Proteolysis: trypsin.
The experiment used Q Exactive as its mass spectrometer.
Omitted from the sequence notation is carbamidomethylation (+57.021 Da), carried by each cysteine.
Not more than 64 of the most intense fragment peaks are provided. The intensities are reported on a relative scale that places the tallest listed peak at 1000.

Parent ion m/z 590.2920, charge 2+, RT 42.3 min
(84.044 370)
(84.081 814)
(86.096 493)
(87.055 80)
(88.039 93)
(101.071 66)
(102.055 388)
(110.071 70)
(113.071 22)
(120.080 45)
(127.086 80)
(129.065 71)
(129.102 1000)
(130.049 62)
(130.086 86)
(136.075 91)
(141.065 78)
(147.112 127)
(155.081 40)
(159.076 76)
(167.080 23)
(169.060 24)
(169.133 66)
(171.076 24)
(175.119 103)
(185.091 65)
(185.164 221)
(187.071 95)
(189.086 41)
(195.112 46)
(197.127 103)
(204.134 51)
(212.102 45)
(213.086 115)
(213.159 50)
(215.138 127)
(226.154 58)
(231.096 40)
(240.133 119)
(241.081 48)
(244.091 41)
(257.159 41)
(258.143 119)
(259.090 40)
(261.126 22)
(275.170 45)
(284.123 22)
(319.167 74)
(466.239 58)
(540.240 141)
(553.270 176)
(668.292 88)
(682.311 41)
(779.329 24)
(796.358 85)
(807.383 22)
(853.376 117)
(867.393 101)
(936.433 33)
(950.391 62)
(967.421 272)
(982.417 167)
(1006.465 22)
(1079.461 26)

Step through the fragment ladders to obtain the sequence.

With m/z 590.2920 and charge 2+, the precursor has a neutral mass of 1178.569 Da.

We read the y series from the C-terminus, starting from water plus a proton (19.018):
y1 175.119: +156.101 = R
y3 319.167: +144.048 = tentatively G + S, order unknown
y4 466.239: +147.072 = F
y5 553.270: +87.031 = S
y6 668.292: +115.022 = D
y7 796.358: +128.066 = Q
y8 853.376: +57.018 = G
y9 967.421: +114.045 = N
MH+ minus the last y ion: 212.16 = tentatively L/I + V, order unknown

That gives [212.16 Da]NGQDSF[144.048 Da]R; these steps do not settle the rest.

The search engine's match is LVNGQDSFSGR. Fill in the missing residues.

LV weighs 212.152, for the gap of 212.16.
SG weighs 144.053, for the gap of 144.048.
The whole peptide comes to 1178.568 Da, against 1178.569 measured.

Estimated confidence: 99%
Peak assignments: 175.119 [y1] | 319.167 [y3] | 466.239 [y4] | 553.270 [y5] | 668.292 [y6] | 796.358 [y7] | 853.376 [y8] | 967.421 [y9] | 213.159 [b2] | 779.329 [y7-NH3] | 950.391 [y9-NH3] | 185.164 [a2] | 84.044 [Imm-Q-NH3] | 86.096 [Imm-L/I] | 87.055 [Imm-N] | 88.039 [Imm-D] | 101.071 [Imm-Q] | 120.080 [Imm-F]